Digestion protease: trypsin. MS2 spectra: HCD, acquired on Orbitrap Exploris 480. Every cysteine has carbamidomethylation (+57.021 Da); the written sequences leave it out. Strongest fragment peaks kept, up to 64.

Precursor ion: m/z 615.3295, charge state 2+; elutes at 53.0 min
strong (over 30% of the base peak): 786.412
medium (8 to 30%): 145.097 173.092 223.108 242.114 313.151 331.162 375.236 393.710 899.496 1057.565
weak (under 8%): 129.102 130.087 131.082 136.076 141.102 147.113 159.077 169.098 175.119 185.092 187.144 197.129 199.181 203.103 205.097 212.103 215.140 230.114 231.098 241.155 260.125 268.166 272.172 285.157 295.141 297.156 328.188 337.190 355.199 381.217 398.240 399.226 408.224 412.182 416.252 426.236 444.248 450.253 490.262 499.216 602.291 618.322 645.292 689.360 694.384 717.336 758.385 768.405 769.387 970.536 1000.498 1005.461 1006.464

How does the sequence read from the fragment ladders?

The 2+ precursor ion, m/z 615.3295, has neutral mass 1228.644 Da.

y ions: C-terminus first, starting mass water plus a proton (19.018):
y1 175.119: +156.101 = R
y3 375.236: +200.117 = a gap (could be L/I + S, or T + V, in either order)
y4 490.262: +115.026 = D
y5 618.322: +128.060 = Q
y6 689.360: +71.038 = A
y7 786.412: +97.052 = P
y8 899.496: +113.084 = L/I
y9 970.536: +71.040 = A
y10 1057.565: +87.029 = S
Taking the last y ion from MH+ leaves 172.09 = a gap (could be A + T, in either order)

The b series goes from the N-terminus, and its starting value is a proton (1.007):
b2 173.092: +172.085 = a gap (could be A + T, in either order)
b3 260.125: +87.033 = S
b4 331.162: +71.037 = A
b5 444.248: +113.086 = L/I

These singly charged ions give only part of the sequence: [172.085]SALPAQD[200.117]R. Leu and Ile weigh the same, so both are written L.

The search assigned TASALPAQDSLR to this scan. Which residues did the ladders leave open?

- TA: calculated 172.085, observed 172.085
- SL: calculated 200.116, observed 200.117
Whole peptide: calculated 1228.641 Da, measured 1228.644.

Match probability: 99%
Peak labels: y1 +R 175.119; y3 +SL 375.236; y4 +D 490.262; y5 +Q 618.322; y6 +A 689.360; y7 +P 786.412; y7²⁺ 393.710; y8 +L 899.496; y8²⁺ 450.253; y9 +A 970.536; y10 +S 1057.565; b2 +TA 173.092; b3 +S 260.125; b4 +A 331.162; b5 +L 444.248; y7-H2O 768.405; y7-NH3 769.387; b3-H2O 242.114; b4-H2O 313.151; b5-H2O 426.236; a2 145.097; a5 416.252; int AS-CO 131.082; int PA-CO 141.102; int AS 159.077; int PA 169.098; int ASA-H2O 212.103; int ASA 230.114; int PAQ 297.156; int PAQD 412.182; int PAQDS 499.216